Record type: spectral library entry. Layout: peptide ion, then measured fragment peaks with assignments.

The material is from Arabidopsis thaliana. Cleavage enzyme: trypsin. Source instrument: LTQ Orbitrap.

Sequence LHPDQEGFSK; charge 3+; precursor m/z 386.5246
110.071 27 immonium H
115.050 3
120.080 52 immonium F
129.065 4
129.092 3
129.102 47 y1-H2O
130.049 20
130.086 24 y1-NH3
141.103 3
147.112 32 y1
157.060 9
166.061 13
167.080 4
171.114 4
175.071 40
175.118 7
177.102 20
178.134 5
183.149 4
185.091 8
187.143 4
195.076 5
196.126 3
198.123 3
199.107 3
203.066 8
205.099 5
212.103 3
213.087 30
216.134 22 y2-H2O
217.118 3 y2-NH3
223.155 17 a2
226.155 10
230.113 17
232.119 4 b4++
234.123 24
234.145 73 y2
235.120 8
240.632 3
241.082 6
244.136 3
244.166 63
251.150 100 b2
254.113 5
263.112 4
264.632 3
273.638 5
285.169 40
288.142 3
292.126 5
293.182 7
306.152 10
313.150 3
320.146 4
323.135 4
326.172 13
332.136 29
338.160 6
341.146 24 int. PDQ
342.146 3
350.147 6 int. HPD
356.109 3
357.251 16
363.204 4 y3-H2O
368.209 26
380.556 5
381.214 19 y3
399.167 6
407.155 3
420.225 4 y4-H2O
425.167 4
436.693 3
438.236 58 y4
445.220 3 b4-H2O
460.193 3
463.232 20 b4
464.226 3
472.278 20
480.257 15
488.301 3
492.171 3
505.227 3
542.228 4
549.268 15 y5-H2O
559.255 6
563.294 5 a5
564.317 3
567.280 11 y5
569.331 43
574.267 4 b5-NH3
585.360 5
591.291 18 b5
630.325 4
635.355 4
644.380 3
658.313 3
660.301 13
678.312 7 y6-NH3
724.312 3
758.300 3
Posterior probability: 99%

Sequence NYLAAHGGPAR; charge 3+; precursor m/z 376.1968
110.071 47 immonium H
112.223 7
120.081 34
129.102 33
130.086 30
131.081 10
136.075 49 immonium Y
145.097 9
146.059 15
147.113 35
157.133 9
173.128 8
175.118 31 y1
181.655 9
183.055 12
197.127 14
199.182 11
201.124 18
226.117 9 int. GPA
229.117 13
233.094 11
233.166 11
250.119 27 a2
251.152 10
262.139 22
263.902 11
272.177 9
287.139 17
288.008 13
289.004 16
290.005 20
297.659 81 y6++
310.177 11
315.659 10
324.803 13
333.177 34 y7++
345.175 15
358.164 14
360.067 46
366.708 34
367.202 19
368.697 33 y8++
380.171 10
400.231 13 y4
407.228 22
422.239 24
425.241 19 y9++
450.123 10
457.252 100 y5
522.260 19
573.290 40
594.307 13 y6
637.290 56
665.348 18 y7
736.389 10 y8
Posterior probability: 99%